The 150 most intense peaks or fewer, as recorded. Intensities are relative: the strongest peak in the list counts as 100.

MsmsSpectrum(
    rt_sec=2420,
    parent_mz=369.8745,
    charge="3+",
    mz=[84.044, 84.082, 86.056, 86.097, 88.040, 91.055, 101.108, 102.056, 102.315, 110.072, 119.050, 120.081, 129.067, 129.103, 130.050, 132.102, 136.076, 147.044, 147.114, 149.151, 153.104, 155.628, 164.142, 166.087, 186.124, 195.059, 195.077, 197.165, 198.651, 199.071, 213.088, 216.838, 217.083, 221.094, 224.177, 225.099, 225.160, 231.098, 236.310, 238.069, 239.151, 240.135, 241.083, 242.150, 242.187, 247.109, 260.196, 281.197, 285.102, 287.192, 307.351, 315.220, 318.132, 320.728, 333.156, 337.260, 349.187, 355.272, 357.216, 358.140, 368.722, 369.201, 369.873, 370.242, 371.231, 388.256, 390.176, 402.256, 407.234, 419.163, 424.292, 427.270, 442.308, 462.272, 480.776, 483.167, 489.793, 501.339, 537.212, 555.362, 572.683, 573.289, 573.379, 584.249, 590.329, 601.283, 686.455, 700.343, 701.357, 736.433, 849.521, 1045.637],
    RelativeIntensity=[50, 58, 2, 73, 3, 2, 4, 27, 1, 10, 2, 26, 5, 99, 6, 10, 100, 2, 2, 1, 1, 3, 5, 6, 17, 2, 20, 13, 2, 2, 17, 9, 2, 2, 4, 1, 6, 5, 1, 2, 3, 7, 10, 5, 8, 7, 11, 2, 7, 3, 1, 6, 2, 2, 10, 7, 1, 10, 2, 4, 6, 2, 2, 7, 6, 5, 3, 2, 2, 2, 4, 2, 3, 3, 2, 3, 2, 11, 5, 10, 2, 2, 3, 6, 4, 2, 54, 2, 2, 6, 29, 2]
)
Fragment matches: 84.044 imm(E-H2O); 84.082 imm(K-NH3); 86.097 imm(L/I); 101.108 imm(K); 102.056 a1; 132.102 y1; 136.076 imm(Y); 231.098 a2; 241.083 b2-H2O; 242.187 y2-H2O; 260.196 y2; 315.220 y5(2+); 349.187 internal-YGK; 369.873 prec(3+); 370.242 y3-H2O; 388.256 y3; 427.270 internal-GKLQ; 462.272 internal-YGKL; 480.776 y8-H2O(2+); 501.339 y4; 686.455 y6; 849.521 y7
Top hit: EEYGKLQKI (confidence 99%)
Monoisotopic mass: 1106.5972 Da | Mass error: +4.1 ppm | Cleavages seen: 7 of 8 | Source protein: COP9 signalosome complex subunit 2 (COPS2, P61201) | Position in protein: 163-171 | Species: Homo sapiens | Neutral mass: 1106.602 Da | Residues whose order the peaks leave open: none

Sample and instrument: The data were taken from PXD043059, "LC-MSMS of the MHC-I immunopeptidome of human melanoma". The sample is from Homo sapiens. The peptides went into the measurement without being digested by a protease. The spectra were recorded on orbitrap.